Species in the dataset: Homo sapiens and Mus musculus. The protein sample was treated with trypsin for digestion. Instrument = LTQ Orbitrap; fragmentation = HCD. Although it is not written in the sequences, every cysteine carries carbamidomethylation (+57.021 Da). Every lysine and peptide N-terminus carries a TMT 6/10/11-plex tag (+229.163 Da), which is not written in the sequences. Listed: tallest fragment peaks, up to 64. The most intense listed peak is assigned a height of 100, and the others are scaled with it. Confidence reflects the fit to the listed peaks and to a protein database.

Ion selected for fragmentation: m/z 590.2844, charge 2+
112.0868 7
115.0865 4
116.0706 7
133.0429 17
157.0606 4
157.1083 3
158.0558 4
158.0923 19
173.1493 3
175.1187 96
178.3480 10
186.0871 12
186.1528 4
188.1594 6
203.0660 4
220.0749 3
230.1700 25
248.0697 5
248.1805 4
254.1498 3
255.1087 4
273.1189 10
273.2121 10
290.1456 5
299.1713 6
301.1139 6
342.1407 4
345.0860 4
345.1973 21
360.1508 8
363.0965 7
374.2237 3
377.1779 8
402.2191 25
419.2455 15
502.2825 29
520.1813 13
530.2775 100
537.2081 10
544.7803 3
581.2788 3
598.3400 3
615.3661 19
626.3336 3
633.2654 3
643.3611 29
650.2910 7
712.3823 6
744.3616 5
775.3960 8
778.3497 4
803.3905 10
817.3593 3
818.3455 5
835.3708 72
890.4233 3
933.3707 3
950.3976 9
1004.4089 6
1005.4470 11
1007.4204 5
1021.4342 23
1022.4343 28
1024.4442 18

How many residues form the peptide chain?
It contains 8 residues.

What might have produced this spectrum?
DGQICSDR 99%

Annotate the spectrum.
175.1187 → y1
290.1456 → y2
377.1779 → y3
537.2081 → y4
650.2910 → y5
778.3497 → y6
835.3708 → y7
345.1973 → b1
402.2191 → b2
530.2775 → b3
643.3611 → b4
803.3905 → b5
890.4233 → b6
1005.4470 → b7
157.1083 → y1-H2O
158.0923 → y1-NH3
273.1189 → y2-NH3
360.1508 → y3-NH3
520.1813 → y4-NH3
633.2654 → y5-NH3
817.3593 → y7-H2O
818.3455 → y7-NH3
626.3336 → b4-NH3
374.2237 → a2
502.2825 → a3
615.3661 → a4
775.3960 → a5
581.2788 → p-H2O++
186.0871 → int(GQ)
203.0660 → int(SD)
220.0749 → int(CS-CO)
248.0697 → int(CS)
299.1713 → int(GQI)
345.0860 → int(CSD-H2O)
363.0965 → int(CSD)
112.0868 → imm(R-NH3)
133.0429 → imm(C(cam))
230.1700 → whole tag

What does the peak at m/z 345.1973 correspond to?
m/z 345.1973 = b1; the first residue (D), charge 1+.

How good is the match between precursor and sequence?
The calculated value is m/z 590.2849, and the resulting error is -0.9 ppm.

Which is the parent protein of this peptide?
Integrin beta-5 (Itgb5, O70309, Mus musculus), residues 598 to 605.

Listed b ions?
b1, b2, b3, b4, b5, b6 and b7.